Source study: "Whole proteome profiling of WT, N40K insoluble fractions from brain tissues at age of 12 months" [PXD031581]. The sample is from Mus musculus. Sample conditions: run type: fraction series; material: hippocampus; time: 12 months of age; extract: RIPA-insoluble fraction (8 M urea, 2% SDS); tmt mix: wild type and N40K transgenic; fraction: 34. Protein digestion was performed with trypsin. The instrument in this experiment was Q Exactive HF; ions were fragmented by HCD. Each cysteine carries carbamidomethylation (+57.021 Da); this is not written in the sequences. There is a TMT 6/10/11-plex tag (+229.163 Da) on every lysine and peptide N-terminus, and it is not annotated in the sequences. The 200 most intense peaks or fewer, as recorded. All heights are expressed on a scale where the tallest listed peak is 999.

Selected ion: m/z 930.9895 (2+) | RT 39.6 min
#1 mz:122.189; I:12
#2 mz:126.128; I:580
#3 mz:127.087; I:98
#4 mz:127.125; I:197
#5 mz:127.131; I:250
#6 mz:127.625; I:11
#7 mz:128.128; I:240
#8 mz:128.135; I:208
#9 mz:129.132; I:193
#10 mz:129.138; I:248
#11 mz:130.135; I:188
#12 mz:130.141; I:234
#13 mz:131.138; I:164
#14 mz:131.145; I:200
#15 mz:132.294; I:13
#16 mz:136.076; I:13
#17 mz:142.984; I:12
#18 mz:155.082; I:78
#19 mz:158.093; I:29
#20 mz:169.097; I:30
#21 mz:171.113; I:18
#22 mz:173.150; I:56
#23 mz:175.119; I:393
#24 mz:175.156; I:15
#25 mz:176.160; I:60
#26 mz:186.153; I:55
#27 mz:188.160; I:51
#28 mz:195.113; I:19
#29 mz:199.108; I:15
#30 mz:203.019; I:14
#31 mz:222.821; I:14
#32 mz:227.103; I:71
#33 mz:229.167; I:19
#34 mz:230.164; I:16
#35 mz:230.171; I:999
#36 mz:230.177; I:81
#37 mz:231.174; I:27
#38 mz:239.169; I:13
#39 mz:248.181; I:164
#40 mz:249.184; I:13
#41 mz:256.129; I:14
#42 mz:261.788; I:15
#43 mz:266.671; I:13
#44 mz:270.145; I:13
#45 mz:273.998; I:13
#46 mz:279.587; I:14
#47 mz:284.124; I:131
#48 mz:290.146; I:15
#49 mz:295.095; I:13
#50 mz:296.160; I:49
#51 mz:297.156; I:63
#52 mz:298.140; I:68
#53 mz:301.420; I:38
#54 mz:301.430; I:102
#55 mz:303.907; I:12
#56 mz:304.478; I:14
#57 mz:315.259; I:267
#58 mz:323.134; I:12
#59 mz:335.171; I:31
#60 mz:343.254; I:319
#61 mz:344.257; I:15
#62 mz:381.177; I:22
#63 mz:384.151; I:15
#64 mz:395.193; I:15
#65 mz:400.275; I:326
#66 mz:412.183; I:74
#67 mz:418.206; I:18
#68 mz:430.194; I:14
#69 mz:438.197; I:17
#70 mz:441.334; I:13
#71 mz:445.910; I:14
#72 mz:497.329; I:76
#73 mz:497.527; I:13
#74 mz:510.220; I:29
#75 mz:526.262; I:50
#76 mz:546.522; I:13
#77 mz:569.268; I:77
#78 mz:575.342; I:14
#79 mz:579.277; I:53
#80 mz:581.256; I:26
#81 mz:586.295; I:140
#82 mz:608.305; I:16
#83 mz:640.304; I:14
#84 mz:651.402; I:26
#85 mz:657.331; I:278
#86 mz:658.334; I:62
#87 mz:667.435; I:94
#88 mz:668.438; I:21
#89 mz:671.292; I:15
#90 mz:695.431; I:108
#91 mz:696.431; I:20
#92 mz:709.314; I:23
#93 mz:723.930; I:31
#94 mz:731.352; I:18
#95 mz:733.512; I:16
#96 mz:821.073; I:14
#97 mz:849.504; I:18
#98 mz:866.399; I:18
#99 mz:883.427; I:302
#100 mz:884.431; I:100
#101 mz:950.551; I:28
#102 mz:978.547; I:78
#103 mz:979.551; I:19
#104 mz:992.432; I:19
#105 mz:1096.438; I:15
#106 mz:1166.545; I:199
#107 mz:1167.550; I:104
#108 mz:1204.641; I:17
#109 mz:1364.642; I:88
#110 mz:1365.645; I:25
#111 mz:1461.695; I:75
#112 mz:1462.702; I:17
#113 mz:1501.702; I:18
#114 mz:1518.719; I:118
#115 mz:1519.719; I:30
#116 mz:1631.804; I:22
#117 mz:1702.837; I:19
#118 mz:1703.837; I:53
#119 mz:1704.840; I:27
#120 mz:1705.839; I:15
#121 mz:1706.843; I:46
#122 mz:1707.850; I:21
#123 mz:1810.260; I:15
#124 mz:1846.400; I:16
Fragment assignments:
- y1 +R, 175.119
- y2 +D, 290.146
- y3 +Q, 418.206
- y5 +PA, 586.295
- y6 +A, 657.331
- y8 +PE, 883.427
- y11 +PGE, 1166.545
- y13 +PT, 1364.642
- y14 +P, 1461.695
- y14 2+, 731.352
- y15 +G, 1518.719
- b1 +L, 343.254
- b2 +G, 400.275
- b3 +P, 497.329
- b5 +PT, 695.431
- b7 +PG, 849.504
- b8 +E, 978.547
- b10 +PE, 1204.641
- y1-NH3, 158.093
- y5-NH3, 569.268
- y6-NH3, 640.304
- y8-NH3, 866.399
- y15-NH3, 1501.702
- a1, 315.259
- a5, 667.435
- a8, 950.551
- int GP-CO, 127.087
- int GP, 155.082
- int AP, 169.097
- int PT-CO, 171.113
- int PP, 195.113
- int PT, 199.108
- int EP, 227.103
- int TPG, 256.129
- int PGE, 284.124
- int PPT, 296.160
- int PAQ, 297.156
- int PEA, 298.140
- int PGEP, 381.177
- int PEAP, 395.193
- int PAQD, 412.183
- int PGEPE, 510.220
- int PPTPGE, 579.277
- int PGEPEA, 581.256
- tag ion, 230.171
- reporter ion, 126.128
- reporter ion, 127.125
- reporter ion, 127.131
- reporter ion, 128.128
- reporter ion, 128.135
- reporter ion, 129.132
- reporter ion, 129.138
- reporter ion, 130.135
- reporter ion, 130.141
- reporter ion, 131.138
- reporter ion, 131.145
- tag ion iso1, 231.174
- b1 iso1, 344.257
- y6 iso1, 658.334
- a5 iso1, 668.438
- b5 iso1, 696.431
- y8 iso1, 884.431
- b8 iso1, 979.551
- y11 iso1, 1167.550
- y13 iso1, 1365.645
- y14 iso1, 1462.702
- y15 iso1, 1519.719
Best match: LGPPTPGEPEAPAQDR
Probability correct: 0.99
Not ruled out: none close
PTMs: only the fixed ones
Monoisotopic mass: 1859.9580 Da
Precursor error: +3.4 ppm
Matched intensity: 85%
Bond coverage: 11 of 15
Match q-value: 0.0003
Precursor neutral mass: 1859.964 Da
Stretches of unproven order: P4-T5, P6-G7, P9-E10, P12-A13